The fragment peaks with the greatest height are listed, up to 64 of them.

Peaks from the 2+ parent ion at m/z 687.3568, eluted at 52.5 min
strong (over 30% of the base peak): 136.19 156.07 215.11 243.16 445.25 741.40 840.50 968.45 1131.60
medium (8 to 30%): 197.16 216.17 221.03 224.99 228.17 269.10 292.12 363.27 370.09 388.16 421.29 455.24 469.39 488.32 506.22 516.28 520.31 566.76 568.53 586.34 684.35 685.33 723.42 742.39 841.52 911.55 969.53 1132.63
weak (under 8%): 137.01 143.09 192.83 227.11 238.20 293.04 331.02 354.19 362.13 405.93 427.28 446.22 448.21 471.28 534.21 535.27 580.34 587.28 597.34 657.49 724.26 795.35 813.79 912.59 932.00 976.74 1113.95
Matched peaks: 156.07: y1 | 269.10: y2 | 370.09: y3 | 469.39: y4 | 597.34: y5 | 684.35: y6 | 741.40: y7 | 840.50: y8 | 911.55: y9 | 968.45: y10 | 1131.60: y11 | 566.76: y11²⁺ | 243.16: b2 | 534.21: b5 | 580.34: y5-NH3 | 723.42: y7-H2O | 224.99: b2-H2O | 388.16: b3-H2O | 445.25: b4-H2O | 516.28: b5-H2O | 215.11: a2 | 506.22: a5 | 136.19: imm. Y | 742.39: y7+i | 841.52: y8+i | 912.59: y9+i | 969.53: y10+i | 1132.63: y11+i
Candidate: EIYGAVGSQVTLH
Certainty: 99%
Modifications: none | Molecular formula: C61H96N16O20 | Error: +0.3 ppm | Matched intensity: 72% | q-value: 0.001 | Protein: Myelin protein P0 (Mpz, P27573) | Location: 37-49 | Taxon: Mus musculus | Termini: one end was not made by the enzyme | Residues the ladder does not order: E1-I2

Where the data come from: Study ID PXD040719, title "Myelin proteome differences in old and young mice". The sample derives from Mus musculus. Sample details: strain: C57BL/6J; material: sciatic nerve myelin fraction (pooled nerves); extract: myelin isolated by sucrose gradient ultracentrifugation. Protein digestion was performed with trypsin. Instrument = Orbitrap Fusion Lumos; fragmentation = HCD. Fragment tolerance: 0.5 m/z.